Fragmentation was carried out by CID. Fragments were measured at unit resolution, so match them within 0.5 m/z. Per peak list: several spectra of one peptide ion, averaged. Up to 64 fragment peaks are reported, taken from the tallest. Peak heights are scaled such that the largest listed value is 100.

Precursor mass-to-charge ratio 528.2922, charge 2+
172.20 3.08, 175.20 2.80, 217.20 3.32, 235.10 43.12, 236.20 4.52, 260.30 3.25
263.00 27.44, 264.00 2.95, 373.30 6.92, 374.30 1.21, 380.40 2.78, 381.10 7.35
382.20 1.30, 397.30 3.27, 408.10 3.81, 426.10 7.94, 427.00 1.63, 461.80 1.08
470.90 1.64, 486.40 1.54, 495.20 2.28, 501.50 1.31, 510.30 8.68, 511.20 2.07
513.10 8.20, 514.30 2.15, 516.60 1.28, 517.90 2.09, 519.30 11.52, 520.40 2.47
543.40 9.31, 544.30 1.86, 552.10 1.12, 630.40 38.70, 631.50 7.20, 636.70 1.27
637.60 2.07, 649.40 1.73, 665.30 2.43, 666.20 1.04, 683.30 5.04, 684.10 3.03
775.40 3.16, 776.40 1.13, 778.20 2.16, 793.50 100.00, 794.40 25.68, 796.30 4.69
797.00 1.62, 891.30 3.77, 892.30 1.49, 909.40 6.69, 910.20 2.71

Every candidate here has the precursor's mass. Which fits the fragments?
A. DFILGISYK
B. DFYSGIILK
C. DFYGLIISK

Option B, DFYSGIILK. b and y ions matched to peaks: 6 for A, 14 for B and 7 for C.

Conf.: 99%
Assigned peaks: 235.10 [a2], 260.30 [y2], 263.00 [b2], 373.30 [y3], 374.30 [y3 13C], 397.30 [y7^2+], 408.10 [b3-18], 426.10 [b3], 427.00 [b3 13C], 495.20 [b4-18], 513.10 [b4], 519.30 [p-18^2+], 543.40 [y5], 544.30 [y5 13C], 630.40 [y6], 631.50 [y6 13C], 665.30 [b6-18], 666.20 [b6-18 13C], 683.30 [b6], 775.40 [y7-18], 793.50 [y7], 794.40 [y7 13C], 796.30 [b7], 909.40 [b8]